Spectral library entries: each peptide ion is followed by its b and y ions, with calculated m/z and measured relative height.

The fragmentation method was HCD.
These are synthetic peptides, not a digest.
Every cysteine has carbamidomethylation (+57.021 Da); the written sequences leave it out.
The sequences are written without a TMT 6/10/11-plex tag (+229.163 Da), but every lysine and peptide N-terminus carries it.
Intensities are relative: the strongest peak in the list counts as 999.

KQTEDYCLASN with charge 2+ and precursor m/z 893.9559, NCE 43
133.061 → 110 y1,
220.093 → 70 y2,
530.806 → 999 b5++,
587.428 → 60 b1,
612.337 → 140 b6++,
692.353 → 110 b7++,
715.487 → 30 b2,
816.534 → 10 b3,
945.577 → 20 b4,
1060.604 → 100 b5,
1223.667 → 20 b6

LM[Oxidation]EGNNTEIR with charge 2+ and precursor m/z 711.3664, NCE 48
175.119 → 999 y1,
288.203 → 949 y2,
343.254 → 400 b1,
417.246 → 130 y3,
490.290 → 70 b2,
518.293 → 80 y4,
619.332 → 30 b3,
632.336 → 40 y5,
676.354 → 30 b4,
746.379 → 40 y6,
803.401 → 220 y7,
932.443 → 90 y8

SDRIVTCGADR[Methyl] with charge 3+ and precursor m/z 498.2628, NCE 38
189.135 → 999 y1,
294.669 → 320 b3++,
296.629 → 60 y5++,
304.162 → 40 y2,
317.202 → 80 b1,
347.153 → 30 y6++,
351.211 → 50 b4++,
375.199 → 50 y3,
400.745 → 40 b5++,
432.229 → 490 b2,
451.269 → 50 b6++,
531.280 → 370 y9++,
559.795 → 190 b8++,
588.793 → 30 y10++,
592.251 → 290 y5,
595.313 → 140 b9++,
652.827 → 789 b10++,
693.298 → 470 y6,
792.367 → 180 y7,
905.451 → 90 y8,
1118.583 → 20 b8

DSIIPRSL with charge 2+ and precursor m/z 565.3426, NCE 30
132.102 → 20 y1,
219.134 → 110 y2,
345.197 → 519 b1,
432.229 → 110 b2,
456.279 → 919 b6++,
472.288 → 180 y4,
499.795 → 300 b7++,
545.313 → 380 b3,
585.372 → 120 y5,
658.397 → 999 b4,
698.456 → 80 y6,
785.488 → 370 y7

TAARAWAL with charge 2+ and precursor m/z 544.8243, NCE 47
132.102 → 361 y1,
203.139 → 170 y2,
315.200 → 638 b4++,
331.218 → 446 b1,
350.719 → 85 b5++,
389.218 → 21 y3,
402.255 → 999 b2,
443.758 → 106 b6++,
473.292 → 786 b3,
479.277 → 21 b7++,
616.357 → 64 y5,
687.394 → 85 y6,
700.430 → 42 b5,
758.431 → 191 y7,
886.510 → 42 b6

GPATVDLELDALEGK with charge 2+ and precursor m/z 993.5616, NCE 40
287.192 → 450 b1,
376.276 → 270 y1,
384.244 → 80 b2,
433.297 → 739 y2,
455.282 → 350 b3,
556.329 → 549 b4,
562.340 → 330 y3,
655.398 → 190 b5,
675.424 → 180 y4,
746.461 → 450 y5,
770.425 → 999 b6,
861.488 → 140 y6,
883.509 → 190 b7,
974.572 → 120 y7,
1012.551 → 290 b8,
1103.615 → 60 y8,
1125.635 → 60 b9,
1216.699 → 80 y9,
1240.662 → 260 b10,
1311.699 → 80 b11,
1331.726 → 50 y10,
1424.783 → 20 b12,
1430.794 → 20 y11,
1531.842 → 10 y12,
1553.826 → 20 b13

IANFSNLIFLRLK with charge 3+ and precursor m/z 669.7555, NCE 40
343.254 → 719 b1,
376.276 → 999 y1,
379.776 → 140 y4++,
414.291 → 450 b2,
453.310 → 80 y5++,
489.360 → 699 y2,
528.334 → 719 b3,
566.394 → 90 y7++,
666.932 → 180 y9++,
675.403 → 310 b4,
740.466 → 190 y10++,
758.545 → 160 y4,
759.953 → 160 b11++,
762.435 → 270 b5,
797.488 → 290 y11++,
833.006 → 839 y12++,
876.478 → 959 b6,
905.613 → 430 y5,
989.562 → 390 b7,
1018.697 → 230 y6,
1102.646 → 170 b8,
1131.781 → 140 y7,
1245.824 → 190 y8,
1332.856 → 230 y9,
1479.925 → 120 y10

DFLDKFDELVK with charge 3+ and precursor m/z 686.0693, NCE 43
345.197 → 939 b1,
376.276 → 999 y1,
475.344 → 390 y2,
492.266 → 360 b2,
539.321 → 110 b5++,
588.428 → 220 y3,
605.350 → 190 b3,
612.855 → 50 b6++,
668.916 → 300 y7++,
670.369 → 549 b7++,
717.471 → 340 y4,
720.377 → 659 b4,
726.429 → 50 y8++,
734.890 → 350 b8++,
782.971 → 40 y9++,
791.432 → 150 b9++,
832.498 → 130 y5,
840.966 → 60 b10++,
856.505 → 80 y10++,
979.566 → 100 y6,
1077.635 → 10 b5,
1339.730 → 30 b7

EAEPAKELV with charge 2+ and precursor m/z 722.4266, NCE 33
231.170 → 40 y2,
359.213 → 509 b1,
360.213 → 60 y3,
430.250 → 280 b2,
443.284 → 30 y6++,
542.824 → 340 b6++,
543.324 → 180 y8++,
559.292 → 929 b3,
607.345 → 999 b7++,
656.345 → 30 b4,
663.887 → 869 b8++,
717.471 → 70 y4,
727.382 → 80 b5,
788.508 → 30 y5,
885.561 → 599 y6,
1014.603 → 100 y7,
1085.640 → 160 y8

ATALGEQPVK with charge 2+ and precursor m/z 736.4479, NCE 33
301.207 → 440 b1,
376.276 → 789 y1,
402.255 → 340 b2,
473.292 → 519 b3,
475.344 → 40 y2,
572.397 → 999 y3,
586.376 → 470 b4,
643.398 → 160 b5,
700.456 → 200 y4,
772.440 → 350 b6,
829.498 → 60 y5,
886.520 → 270 y6,
900.499 → 350 b7,
997.552 → 20 b8,
999.604 → 110 y7,
1070.641 → 80 y8,
1096.620 → 90 b9,
1171.688 → 90 y9

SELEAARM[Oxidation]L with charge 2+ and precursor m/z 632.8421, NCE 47
132.102 → 60 y1,
279.137 → 20 y2,
317.202 → 300 b1,
446.245 → 889 b2,
493.777 → 140 b7++,
559.329 → 539 b3,
577.313 → 10 y5,
688.371 → 999 b4,
759.409 → 509 b5,
830.446 → 220 b6

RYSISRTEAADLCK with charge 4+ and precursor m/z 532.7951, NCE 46
193.639 → 100 b1++,
268.657 → 50 y2++,
331.533 → 40 b6+++,
376.276 → 999 y1,
386.271 → 70 b1,
408.230 → 230 b8+++,
418.745 → 30 b5++,
431.909 → 70 b9+++,
455.588 → 50 b10+++,
493.930 → 709 b11+++,
496.796 → 30 b6++,
536.306 → 989 y2,
611.841 → 150 b8++,
647.359 → 110 b9++,
649.390 → 210 y3,
682.878 → 170 b10++,
740.391 → 669 b11++,
764.417 → 70 y4,
790.419 → 20 y12++,
835.455 → 40 y5,
836.483 → 40 b5,
906.492 → 20 y6

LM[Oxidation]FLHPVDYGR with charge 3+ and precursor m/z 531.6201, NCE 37
175.119 → 140 y1,
232.140 → 20 y2,
343.254 → 100 b1,
353.680 → 210 y6++,
395.204 → 509 y3,
422.209 → 50 y7++,
444.254 → 30 b5++,
490.290 → 240 b2,
510.231 → 260 y4,
542.315 → 20 b7++,
599.828 → 20 b8++,
637.358 → 350 b3,
706.352 → 999 y6,
750.442 → 270 b4,
843.411 → 80 y7,
887.501 → 50 b5,
956.495 → 10 y8